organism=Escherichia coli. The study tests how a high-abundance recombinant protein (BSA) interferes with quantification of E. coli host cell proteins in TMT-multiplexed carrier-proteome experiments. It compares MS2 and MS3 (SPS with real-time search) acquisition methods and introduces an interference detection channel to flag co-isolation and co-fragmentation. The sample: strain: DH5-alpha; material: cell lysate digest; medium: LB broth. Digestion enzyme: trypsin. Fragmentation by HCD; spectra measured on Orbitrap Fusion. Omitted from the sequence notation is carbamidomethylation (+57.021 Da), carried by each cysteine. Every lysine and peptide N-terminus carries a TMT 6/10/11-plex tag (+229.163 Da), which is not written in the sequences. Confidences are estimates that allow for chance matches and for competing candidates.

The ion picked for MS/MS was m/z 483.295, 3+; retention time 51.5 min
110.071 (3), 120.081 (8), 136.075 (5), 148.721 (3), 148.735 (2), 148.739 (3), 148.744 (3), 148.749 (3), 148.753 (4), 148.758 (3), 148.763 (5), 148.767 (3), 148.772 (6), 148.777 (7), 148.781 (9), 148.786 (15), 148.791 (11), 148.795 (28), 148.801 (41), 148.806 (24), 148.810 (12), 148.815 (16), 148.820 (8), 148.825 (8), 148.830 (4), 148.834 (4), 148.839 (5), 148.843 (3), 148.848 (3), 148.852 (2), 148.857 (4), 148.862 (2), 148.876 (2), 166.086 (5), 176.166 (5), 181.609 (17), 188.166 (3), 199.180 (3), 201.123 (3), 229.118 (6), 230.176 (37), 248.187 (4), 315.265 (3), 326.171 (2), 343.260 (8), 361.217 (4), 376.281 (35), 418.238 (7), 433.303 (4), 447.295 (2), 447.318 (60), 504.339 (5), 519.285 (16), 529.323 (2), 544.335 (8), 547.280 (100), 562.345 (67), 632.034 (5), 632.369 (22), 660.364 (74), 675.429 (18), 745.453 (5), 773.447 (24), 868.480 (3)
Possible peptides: {"MGEIIIDAK": "secure"}
Molecular formula: C59[13C]8H116N12[15N]2O18S | Theoretical neutral mass: 1446.8522 Da | Matched intensity: 54% | From protein: Alkyl hydroperoxide reductase subunit F (ahpF, P35340) | Protein positions: 467-475 | Neutral mass: 1446.863 Da | Order not fixed by the main ion series: none
Ions assigned:
ion	m/z
b1	361.217
y1	376.281
b2	418.238
y2	447.318
a3	519.285
y8++	544.335
b3	547.280
y3	562.345
a4	632.369
b4	660.364
y4	675.429
a5	745.453
b5	773.447